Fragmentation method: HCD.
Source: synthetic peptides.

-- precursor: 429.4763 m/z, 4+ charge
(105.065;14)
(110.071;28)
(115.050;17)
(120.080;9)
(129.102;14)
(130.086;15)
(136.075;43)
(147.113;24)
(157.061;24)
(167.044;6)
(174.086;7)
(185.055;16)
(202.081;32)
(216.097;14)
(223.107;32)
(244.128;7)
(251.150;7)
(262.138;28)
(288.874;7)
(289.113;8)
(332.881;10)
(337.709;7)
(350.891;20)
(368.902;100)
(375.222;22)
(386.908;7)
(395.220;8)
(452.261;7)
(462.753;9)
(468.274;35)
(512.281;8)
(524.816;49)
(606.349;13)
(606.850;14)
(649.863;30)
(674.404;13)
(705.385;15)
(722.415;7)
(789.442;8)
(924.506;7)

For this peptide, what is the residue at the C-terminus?
Lysine (K).

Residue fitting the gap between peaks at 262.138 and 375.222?
The spacing comes out at 113.084. That corresponds to leucine or isoleucine (L/I), residue mass 113.084.

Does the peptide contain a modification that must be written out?
Modifications to report: none.

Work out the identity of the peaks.
110.07 H immonium, 129.10 y1-H2O, 130.09 y1-NH3, 136.08 Y immonium, 147.11 y1, 174.09 a2, 185.06 b2-NH3, 202.08 b2, 216.10 internal SQ, 244.13 y2-H2O, 251.15 internal IH, 262.14 y2, 289.11 b3, 375.22 y3, 468.27 y8^2+, 512.28 y4, 524.82 y9^2+, 606.35 y10^2+, 606.85 y10^2+ iso1, 649.86 y11^2+, 705.39 y6-NH3, 722.42 y6

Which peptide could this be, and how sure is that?
SNSQSYIGRPIHLDK, firm, 99%

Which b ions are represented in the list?
b2 and b3.

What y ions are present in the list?
y1, y2, y3, y4, y6, y8, y9, y10 and y11.

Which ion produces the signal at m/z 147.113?
The identity of the m/z 147.113 peak is y1: the last residue (K), charge 1+.

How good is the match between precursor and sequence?
The computed m/z is 429.4772; the error is therefore -2.2 ppm.